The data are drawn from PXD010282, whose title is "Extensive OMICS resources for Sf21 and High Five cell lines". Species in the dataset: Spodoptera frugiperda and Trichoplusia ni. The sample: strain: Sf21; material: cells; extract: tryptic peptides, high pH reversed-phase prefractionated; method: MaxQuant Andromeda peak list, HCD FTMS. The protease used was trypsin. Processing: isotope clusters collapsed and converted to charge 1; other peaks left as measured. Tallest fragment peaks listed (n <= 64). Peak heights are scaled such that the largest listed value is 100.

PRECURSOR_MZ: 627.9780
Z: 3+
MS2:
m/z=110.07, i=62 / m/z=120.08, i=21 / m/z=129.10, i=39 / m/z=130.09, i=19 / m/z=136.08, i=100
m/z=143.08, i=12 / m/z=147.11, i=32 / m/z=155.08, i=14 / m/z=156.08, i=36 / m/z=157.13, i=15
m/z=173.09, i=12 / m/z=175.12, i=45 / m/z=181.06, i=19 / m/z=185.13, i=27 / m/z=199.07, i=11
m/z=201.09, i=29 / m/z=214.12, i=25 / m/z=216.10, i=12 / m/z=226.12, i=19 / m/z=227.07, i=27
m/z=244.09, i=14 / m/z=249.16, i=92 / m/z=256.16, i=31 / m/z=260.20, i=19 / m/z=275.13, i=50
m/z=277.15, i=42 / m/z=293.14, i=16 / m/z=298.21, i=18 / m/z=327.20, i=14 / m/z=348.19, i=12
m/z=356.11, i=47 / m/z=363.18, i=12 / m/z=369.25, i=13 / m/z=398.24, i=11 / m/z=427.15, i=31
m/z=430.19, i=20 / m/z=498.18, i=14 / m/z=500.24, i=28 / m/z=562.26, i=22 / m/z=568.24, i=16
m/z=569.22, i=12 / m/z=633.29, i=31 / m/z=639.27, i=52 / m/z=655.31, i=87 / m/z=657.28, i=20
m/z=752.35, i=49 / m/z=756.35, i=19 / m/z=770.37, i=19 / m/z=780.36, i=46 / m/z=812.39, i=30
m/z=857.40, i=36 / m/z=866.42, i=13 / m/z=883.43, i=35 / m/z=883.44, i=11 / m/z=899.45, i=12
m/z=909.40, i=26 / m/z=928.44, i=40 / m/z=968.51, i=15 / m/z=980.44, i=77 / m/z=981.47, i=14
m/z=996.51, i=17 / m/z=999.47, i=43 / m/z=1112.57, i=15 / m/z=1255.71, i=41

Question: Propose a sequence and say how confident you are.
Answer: QDEAAAALLAATTPQHHH
How sure: 99%

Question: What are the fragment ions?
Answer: y5+ (655.31); imm(H) (110.07); b7-H2O+ (639.27); y2-H2O+ (275.13); b8-H2O+ (752.35); b3-NH3+ (356.11); y9+ (999.47); y8+ (928.44); y1+ (156.08); y7+ (857.40); b4-NH3+ (427.15); int AAL (256.16); int EA (201.09); y9++ (500.24); b2-NH3+ (227.07); int AL (185.13); int AAA (214.12); y3+ (430.19); b7+ (657.28); y6+ (756.35); int PQ (226.12); b8+ (770.37); y2+ (293.14); b6-H2O+ (568.24); int AL-CO (157.13); y10+ (1112.57); b5-NH3+ (498.18); b2+ (244.09); y9-H2O+ (981.47); int AAAL (327.20); int AT-H2O (155.08); int AALL (369.25); b9-NH3+ (866.42); int AT (173.09); int AA (143.08); b6-NH3+ (569.22); int PQH (363.18); a2+ (216.10); b9+ (883.44)

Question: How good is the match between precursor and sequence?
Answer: The mass error is -0.4 ppm, as the calculated m/z is 627.9783.

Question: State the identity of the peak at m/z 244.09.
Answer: The ion b2+ accounts for m/z 244.09: the first 2 residues (QD), charge 1+.

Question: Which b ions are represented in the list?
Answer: b2, b7, b8 and b9.

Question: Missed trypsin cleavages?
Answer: No missed sites.